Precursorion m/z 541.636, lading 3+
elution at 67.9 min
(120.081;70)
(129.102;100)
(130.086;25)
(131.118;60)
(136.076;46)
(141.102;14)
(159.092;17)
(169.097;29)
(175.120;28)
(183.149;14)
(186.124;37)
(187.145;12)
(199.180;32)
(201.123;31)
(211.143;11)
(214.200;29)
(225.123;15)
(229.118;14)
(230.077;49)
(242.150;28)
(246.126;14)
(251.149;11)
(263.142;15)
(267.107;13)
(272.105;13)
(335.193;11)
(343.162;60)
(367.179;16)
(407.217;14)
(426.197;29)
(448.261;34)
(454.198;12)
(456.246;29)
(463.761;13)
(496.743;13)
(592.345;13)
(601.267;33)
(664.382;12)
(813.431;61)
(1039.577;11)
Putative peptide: IQNDILIHEVK[+57.0215]LM
Reliability: 0.75
Competing matches: IQNDILIH[+57.0215]EVKLM, probability 0.10
Positional isomers that this scan does not fully resolve.
From protein: Galectin (DPMN_087444, A0A9D4KST6)
Position in protein: 134-146
Measured neutral mass: 1621.886 Da
Interpreted peaks for the leading candidate:
| m/z | ion |
|---|---|
| 225.123 | b2-NH3 |
| 242.150 | b2 |
| 263.142 | y2 |
| 407.217 | y6++ |
| 448.261 | y3 |
| 454.198 | b4-NH3 |
| 463.761 | y7++ |
| 813.431 | y6 |
| 1039.577 | y8 |

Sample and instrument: Taxon: Dreissena polymorpha. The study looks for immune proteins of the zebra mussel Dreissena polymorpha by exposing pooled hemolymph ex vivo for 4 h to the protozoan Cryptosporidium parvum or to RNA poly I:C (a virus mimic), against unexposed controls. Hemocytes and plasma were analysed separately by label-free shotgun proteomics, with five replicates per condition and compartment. The sample was digested using trypsin. The instrument used was Q Exactive HF.